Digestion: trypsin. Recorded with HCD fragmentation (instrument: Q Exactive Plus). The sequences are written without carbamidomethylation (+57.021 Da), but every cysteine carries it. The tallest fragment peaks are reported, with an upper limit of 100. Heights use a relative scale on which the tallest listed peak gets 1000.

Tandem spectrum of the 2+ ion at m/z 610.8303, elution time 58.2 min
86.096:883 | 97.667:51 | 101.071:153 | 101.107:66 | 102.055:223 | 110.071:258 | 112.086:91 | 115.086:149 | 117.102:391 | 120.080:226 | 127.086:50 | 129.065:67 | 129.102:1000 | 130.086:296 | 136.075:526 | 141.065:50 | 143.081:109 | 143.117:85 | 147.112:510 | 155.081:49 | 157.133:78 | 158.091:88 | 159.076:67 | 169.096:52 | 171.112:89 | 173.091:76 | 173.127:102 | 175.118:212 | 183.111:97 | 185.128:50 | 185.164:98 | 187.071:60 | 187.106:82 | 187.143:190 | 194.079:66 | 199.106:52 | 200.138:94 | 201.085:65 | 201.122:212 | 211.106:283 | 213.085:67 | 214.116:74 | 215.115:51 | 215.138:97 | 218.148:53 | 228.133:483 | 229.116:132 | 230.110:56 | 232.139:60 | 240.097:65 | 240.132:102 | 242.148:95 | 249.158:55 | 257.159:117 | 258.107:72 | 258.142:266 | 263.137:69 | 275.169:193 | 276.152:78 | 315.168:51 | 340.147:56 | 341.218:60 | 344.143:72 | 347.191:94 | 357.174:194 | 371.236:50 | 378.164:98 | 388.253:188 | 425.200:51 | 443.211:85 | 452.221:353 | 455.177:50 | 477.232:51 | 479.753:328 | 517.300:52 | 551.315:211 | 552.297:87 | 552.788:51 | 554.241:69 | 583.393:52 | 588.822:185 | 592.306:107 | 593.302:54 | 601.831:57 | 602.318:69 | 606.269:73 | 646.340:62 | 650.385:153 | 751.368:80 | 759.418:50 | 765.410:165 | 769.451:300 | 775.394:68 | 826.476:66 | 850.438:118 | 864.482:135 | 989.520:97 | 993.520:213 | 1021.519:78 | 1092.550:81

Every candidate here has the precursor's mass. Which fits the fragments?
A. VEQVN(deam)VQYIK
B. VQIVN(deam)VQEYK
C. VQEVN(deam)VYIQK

Candidate C: VQEVN(deam)VYIQK. Matched b and y ions per candidate: 7 for A, 4 for B and 10 for C.

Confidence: very high
Fragment assignments:
129.102,y1-H2O
86.096,imm(L/I)
136.075,imm(Y)
147.112,y1
228.133,b2
130.086,y1-NH3
211.106,b2-NH3
258.142,y2-NH3
102.055,imm(E)
993.520,y8
551.315,y4
357.174,b3
275.169,y2
388.253,y3
765.410,y6
101.071,imm(Q)
650.385,y5
864.482,y7
257.159,y2-H2O
378.164,int. N(deam)VY
200.138,a2
443.211,int. EVN(deam)V
344.143,int. EVN(deam)
554.241,b5-NH3
602.318,p-NH3 2+
101.107,imm(K)
340.147,b3-NH3
477.232,int. VN(deam)VY